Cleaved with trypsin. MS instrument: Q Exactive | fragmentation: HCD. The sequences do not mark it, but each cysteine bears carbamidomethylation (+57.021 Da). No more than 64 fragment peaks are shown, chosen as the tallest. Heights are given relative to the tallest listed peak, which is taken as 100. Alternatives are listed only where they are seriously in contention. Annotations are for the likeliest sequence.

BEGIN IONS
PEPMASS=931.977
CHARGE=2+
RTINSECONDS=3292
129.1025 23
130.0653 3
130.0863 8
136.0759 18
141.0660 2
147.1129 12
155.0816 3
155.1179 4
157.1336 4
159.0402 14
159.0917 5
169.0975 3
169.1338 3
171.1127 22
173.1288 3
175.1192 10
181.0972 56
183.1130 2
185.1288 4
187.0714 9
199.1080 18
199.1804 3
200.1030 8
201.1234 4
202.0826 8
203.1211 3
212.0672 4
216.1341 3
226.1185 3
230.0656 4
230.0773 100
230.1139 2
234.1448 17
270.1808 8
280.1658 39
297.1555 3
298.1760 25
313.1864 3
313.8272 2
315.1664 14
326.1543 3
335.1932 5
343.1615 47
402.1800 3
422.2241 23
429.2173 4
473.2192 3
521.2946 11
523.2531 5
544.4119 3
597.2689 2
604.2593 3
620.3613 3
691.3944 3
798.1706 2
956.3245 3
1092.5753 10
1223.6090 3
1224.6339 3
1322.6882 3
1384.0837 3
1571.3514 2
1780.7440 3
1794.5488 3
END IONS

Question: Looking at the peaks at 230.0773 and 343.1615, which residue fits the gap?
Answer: It works out to 113.0842, which fits leucine or isoleucine (L/I) (residue mass 113.0841).

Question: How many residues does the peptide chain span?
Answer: Number of residues: 19.

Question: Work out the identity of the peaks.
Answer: y1 = 147.1129, y2 = 234.1448, y3 = 335.1932, y4 = 422.2241, y5 = 521.2946, y6 = 620.3613, y7 = 691.3944, y12 = 1092.5753, y13 = 1223.6090, y14 = 1322.6882, b1 = 159.0402, b2 = 230.0773, b3 = 343.1615, y1-H2O = 129.1025, y1-NH3 = 130.0863, y2-H2O = 216.1341, b2-H2O = 212.0672, b5-H2O = 523.2531, a2 = 202.0826, a3 = 315.1664, internal-AL-CO = 157.1336, internal-VA = 171.1127, internal-TV-CO = 173.1288, internal-PT-H2O = 181.0972, internal-TV-H2O = 183.1130, internal-AL = 185.1288, internal-PT = 199.1080, internal-TV = 201.1234, internal-VAV = 270.1808, internal-PTV-H2O = 280.1658, internal-PTV = 298.1760, internal-PTVM = 429.2173

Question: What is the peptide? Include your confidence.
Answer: (carb)-DALPTVMGGMGVAVVSTSK
Posterior probability: 0.90

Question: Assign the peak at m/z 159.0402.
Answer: The annotation at m/z 159.0402 is b1, which stands for the first residue (D), charge 1+.

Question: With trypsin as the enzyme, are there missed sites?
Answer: No missed sites.